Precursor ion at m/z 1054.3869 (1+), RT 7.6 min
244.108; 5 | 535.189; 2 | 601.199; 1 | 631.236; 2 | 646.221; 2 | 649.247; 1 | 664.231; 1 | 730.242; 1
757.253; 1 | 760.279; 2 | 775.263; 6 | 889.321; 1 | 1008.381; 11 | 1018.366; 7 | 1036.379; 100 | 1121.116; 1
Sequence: FGGEEEEEE
Estimated confidence: high, 90%
Close rivals: none close
Formula: C43H59N9O22 | Calculated mass: 1053.3775 Da | Precursor mass error: +2.0 ppm | Share of listed intensity explained: 81% | Backbone bonds with an ion: 3 of 8 | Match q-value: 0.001 | Source protein: Cysteine/serine-rich nuclear protein 1 (CSRNP1, Q96S65) | Position in protein: 402-410 | Organism: Homo sapiens | Neutral mass: 1053.380 Da | Order not shown by the fragments: F1-E4
Identified fragments: 535.189 is y4, 664.231 is y5, 649.247 is b6, 646.221 is y5-18, 775.263 is y6-18, 631.236 is b6-18, 760.279 is b7-18, 889.321 is b8-18, 1036.379 is prec-18

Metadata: The sample was prepared from Homo sapiens. Sample details: strain: A375; material: melanoma cells; genotype: wild type; extract: MHC class I immunopeptides (mild acid elution); method: Orbitrap Astral, data dependent acquisition. Sample preparation did not include digestion with a protease. Fragmented using HCD.